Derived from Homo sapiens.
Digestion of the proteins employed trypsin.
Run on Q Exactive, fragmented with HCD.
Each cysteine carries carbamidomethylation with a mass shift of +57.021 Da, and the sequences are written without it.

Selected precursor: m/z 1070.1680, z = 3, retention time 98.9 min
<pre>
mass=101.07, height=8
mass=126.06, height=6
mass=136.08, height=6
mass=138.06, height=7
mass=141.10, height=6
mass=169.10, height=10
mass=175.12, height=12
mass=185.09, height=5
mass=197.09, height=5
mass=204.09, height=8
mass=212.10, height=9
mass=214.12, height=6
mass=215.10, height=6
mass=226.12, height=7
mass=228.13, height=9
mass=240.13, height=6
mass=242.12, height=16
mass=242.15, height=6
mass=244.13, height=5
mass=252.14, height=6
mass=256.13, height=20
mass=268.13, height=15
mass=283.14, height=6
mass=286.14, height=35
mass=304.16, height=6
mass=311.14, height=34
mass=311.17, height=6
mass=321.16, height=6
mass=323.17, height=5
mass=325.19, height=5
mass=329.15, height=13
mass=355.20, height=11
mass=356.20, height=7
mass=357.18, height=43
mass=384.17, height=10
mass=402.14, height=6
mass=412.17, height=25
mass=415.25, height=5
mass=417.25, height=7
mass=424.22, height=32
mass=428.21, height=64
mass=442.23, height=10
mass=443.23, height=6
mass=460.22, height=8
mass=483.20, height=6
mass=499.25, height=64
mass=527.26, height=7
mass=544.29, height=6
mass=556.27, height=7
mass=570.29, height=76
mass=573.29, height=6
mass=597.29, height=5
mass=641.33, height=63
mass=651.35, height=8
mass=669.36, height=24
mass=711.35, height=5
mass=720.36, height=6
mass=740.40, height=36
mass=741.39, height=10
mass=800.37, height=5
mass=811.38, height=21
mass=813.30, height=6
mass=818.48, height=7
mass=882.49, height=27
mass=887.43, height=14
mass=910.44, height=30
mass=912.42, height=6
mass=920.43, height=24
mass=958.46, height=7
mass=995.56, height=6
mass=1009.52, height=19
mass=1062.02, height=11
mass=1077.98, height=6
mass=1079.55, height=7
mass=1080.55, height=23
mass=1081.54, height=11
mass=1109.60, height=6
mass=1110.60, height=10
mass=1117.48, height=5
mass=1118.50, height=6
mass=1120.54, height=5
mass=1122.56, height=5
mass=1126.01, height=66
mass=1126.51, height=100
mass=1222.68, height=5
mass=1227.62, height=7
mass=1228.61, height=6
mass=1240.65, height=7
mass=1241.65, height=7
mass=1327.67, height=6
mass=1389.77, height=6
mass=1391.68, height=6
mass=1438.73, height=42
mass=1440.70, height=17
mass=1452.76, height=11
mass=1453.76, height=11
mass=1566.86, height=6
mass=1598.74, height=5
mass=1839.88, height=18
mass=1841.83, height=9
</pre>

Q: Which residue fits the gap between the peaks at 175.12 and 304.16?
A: Taking the difference yields 129.04, in agreement with glutamate (E), residue mass 129.04.

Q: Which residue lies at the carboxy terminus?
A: It is arginine (R).

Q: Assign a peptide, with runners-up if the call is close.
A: (+42.01)-ATAAAAAAVM(+15.99)APPGCPGSCPNFAVVCSFLER (prob. 99%)

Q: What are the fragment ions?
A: 141.10 int AP-28, 169.10 int AP, 175.12 y1, 197.09 b2-18, 212.10 int PN, 214.12 int AAA, 215.10 b2, 226.12 int TAA-18, 242.12 int PGS, 242.15 int AAV, 244.13 int TAA, 252.14 int PPG, 268.13 b3-18, 286.14 b3, 304.16 y2, 323.17 int APPG, 357.18 b4, 402.14 int CPGS, 412.17 int PPGC, 417.25 y3, 428.21 b5, 499.25 b6, 570.29 b7, 641.33 b8, 651.35 y5, 711.35 y12-17^2, 740.40 b9, 811.38 y6, 887.43 b10, 910.44 y7, 920.43 y16^2, 958.46 b11, 1009.52 y8, 1080.55 y9, 1126.01 y20^2, 1126.51 y20^2 13C, 1227.62 y10, 1438.73 y12, 1598.74 y13, 1839.88 y16

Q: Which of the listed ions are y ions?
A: y1, y2, y3, y5, y6, y7, y8, y9, y10, y12, y13, y16 and y20.